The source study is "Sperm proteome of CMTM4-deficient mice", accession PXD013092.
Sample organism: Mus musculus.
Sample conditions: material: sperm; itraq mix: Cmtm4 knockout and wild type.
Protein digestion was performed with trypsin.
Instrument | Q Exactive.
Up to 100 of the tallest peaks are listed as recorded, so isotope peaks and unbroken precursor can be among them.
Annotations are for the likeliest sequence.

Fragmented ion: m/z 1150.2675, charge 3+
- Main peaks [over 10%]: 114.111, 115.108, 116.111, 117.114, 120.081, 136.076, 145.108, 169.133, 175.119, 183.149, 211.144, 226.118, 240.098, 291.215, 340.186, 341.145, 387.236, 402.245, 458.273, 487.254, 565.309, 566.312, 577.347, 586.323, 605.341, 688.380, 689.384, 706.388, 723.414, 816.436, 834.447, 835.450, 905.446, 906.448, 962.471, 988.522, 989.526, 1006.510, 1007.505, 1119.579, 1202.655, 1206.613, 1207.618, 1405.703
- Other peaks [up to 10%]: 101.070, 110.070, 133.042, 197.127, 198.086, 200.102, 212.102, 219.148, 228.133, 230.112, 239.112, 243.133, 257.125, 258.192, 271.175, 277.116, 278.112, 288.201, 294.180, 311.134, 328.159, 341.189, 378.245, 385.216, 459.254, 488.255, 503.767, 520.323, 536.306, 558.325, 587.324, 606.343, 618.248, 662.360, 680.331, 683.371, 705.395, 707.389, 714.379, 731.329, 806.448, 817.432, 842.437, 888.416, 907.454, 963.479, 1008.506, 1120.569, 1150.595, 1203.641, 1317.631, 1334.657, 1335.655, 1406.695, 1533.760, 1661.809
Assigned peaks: 175.119 y1+, 288.201 y2+, 402.245 y3+, 565.309 y4+, 680.331 y5+, 905.446 y7+, 1119.579 y9+, 1206.613 y10+, 1334.657 y11+, 1405.703 y12+, 1533.760 y13+, 1661.809 y14+, 258.192 b1+, 387.236 b2+, 458.273 b3+, 605.341 b4+, 706.388 b5+, 834.447 b6+, 1202.655 b10+, 271.175 y2-NH3+, 385.216 y3-NH3+, 888.416 y7-NH3+, 1317.631 y11-NH3+, 688.380 b5-H2O+, 816.436 b6-H2O+, 988.522 b8-H2O+, 577.347 a4+, 806.448 a6+, 169.133 internal PV-CO, 183.149 internal PL-CO, 197.127 internal PV, 200.102 internal QA, 211.144 internal PL, 212.102 internal TQ-H2O, 226.118 internal PQ, 228.133 internal VQ, 230.112 internal TQ, 243.133 internal LE, 257.125 internal QQ, 277.116 internal EF, 278.112 internal YN, 294.180 internal PVP, 328.159 internal QQA, 340.186 internal PLE, 341.145 internal PQD, 487.254 internal PLEF, 536.306 internal PVPLE, 586.323 internal PLEFV, 618.248 internal PQDYN, 683.371 internal PVPLEF, 714.379 internal PLEFVQ, 101.070 imm. Q, 120.081 imm. F, 136.076 imm. Y, 145.108 cleaved tag, 114.111 tag reporter, 115.108 tag reporter, 116.111 tag reporter, 117.114 tag reporter, 341.189 internal PLE iso1, 488.255 internal PLEF iso1, 566.312 y4+ iso1, 587.324 internal PLEFV iso1, 606.343 b4+ iso1, 689.384 b5-H2O+ iso1, 707.389 b5+ iso1, 817.432 b6-H2O+ iso1, 835.450 b6+ iso1, 906.448 y7+ iso1, 907.454 y7+ iso2, 989.526 b8-H2O+ iso1, 1207.618 y10+ iso1, 1335.655 y11+ iso1, 1406.695 y12+ iso1
Putative peptide: [iTRAQ4plex]-LEAFTQATPVPLEFVQQAQSLTPQDYNLR
Estimated confidence: high, 99%
Mods: an iTRAQ 4-plex tag on the N-terminus; Calculated monoisotopic mass: 3447.7796 Da; Precursor error: +0.3 ppm; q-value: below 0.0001; From protein: Protein PRRC1 (Prrc1, Q3UPH1); Observed mass: 3447.781 Da